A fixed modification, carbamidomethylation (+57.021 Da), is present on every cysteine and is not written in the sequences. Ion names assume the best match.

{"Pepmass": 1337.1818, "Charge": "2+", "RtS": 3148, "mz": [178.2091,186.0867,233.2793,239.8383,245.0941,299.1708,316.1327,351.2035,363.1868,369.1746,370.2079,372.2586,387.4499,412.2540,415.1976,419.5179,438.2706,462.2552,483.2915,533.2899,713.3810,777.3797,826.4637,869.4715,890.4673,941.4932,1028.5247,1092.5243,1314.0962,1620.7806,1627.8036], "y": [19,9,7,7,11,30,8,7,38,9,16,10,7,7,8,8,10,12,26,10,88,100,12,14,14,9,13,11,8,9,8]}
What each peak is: 186.0867 -> internal GQ, 245.0941 -> internal PM[+15.9949], 299.1708 -> internal LGQ, 316.1327 -> internal PM[+15.9949]A, 363.1868 -> y3, 370.2079 -> internal ALGQ, 412.2540 -> internal LGQI, 415.1976 -> internal PM[+15.9949]AV, 462.2552 -> y4, 483.2915 -> b5, 533.2899 -> y5, 713.3810 -> y7-CH4SO, 777.3797 -> y7, 826.4637 -> y8-CH4SO, 869.4715 -> b9, 890.4673 -> y8, 941.4932 -> y9-CH4SO, 1028.5247 -> y10-CH4SO, 1092.5243 -> y10, 1620.7806 -> y16
Best candidate: IALGQIESGIAGGVDSISDIPM[+15.9949]AVSEK 0.90
Mods: oxidation on M22
Formula: C114H193N29O42S
Mass error: -3.3 ppm
Explained intensity: 82%
Precursor neutral mass: 2672.349 Da
Stretches of unproven order: I1-Q5, I6-G9, I10-A11, G12-I17, S18-D19, P21-M22, S25-K27

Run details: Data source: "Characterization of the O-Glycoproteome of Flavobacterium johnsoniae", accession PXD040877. This one is from Flavobacterium johnsoniae UW101. Experimental condition: strain: UW101; extract: SDS-PAGE gel bands, trypsin digest. Proteins were digested with trypsin. Run on Orbitrap Fusion Lumos.